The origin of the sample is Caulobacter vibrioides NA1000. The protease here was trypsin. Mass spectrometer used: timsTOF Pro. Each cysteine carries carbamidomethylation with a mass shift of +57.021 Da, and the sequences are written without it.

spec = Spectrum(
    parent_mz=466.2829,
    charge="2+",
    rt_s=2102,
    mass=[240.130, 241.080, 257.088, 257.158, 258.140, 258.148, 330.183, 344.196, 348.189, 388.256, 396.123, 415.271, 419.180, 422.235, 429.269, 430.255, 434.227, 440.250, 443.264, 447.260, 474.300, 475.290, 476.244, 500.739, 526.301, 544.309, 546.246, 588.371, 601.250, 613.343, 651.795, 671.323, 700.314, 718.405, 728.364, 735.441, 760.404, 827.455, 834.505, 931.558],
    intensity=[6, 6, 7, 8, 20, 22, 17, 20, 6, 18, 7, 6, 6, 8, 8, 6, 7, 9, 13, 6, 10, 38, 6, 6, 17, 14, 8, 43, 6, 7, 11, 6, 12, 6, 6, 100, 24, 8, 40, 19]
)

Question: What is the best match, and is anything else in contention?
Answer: PVFISIQK
Conf.: 0.99

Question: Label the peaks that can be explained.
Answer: 257.158 -> y2-H2O, 258.148 -> y2-NH3, 330.183 -> int FIS-H2O, 344.196 -> b3, 348.189 -> int FIS, 388.256 -> y3, 447.260 -> int VFIS, 475.290 -> y4, 526.301 -> b5-H2O, 544.309 -> b5, 588.371 -> y5, 718.405 -> y6-NH3, 735.441 -> y6, 834.505 -> y7, 931.558 -> precursor

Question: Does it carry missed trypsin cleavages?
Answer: None were missed.

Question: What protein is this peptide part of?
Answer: ExbD-family protein (CCNA_00324, A0A0H3C4A4), residues 71 to 78.

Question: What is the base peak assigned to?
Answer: m/z 735.441 is labelled y6, which refers to the last 6 residues (FISIQK), charge 1+.

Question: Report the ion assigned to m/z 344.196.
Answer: Ion b3 is the peak at m/z 344.196: the first 3 residues (PVF), charge 1+.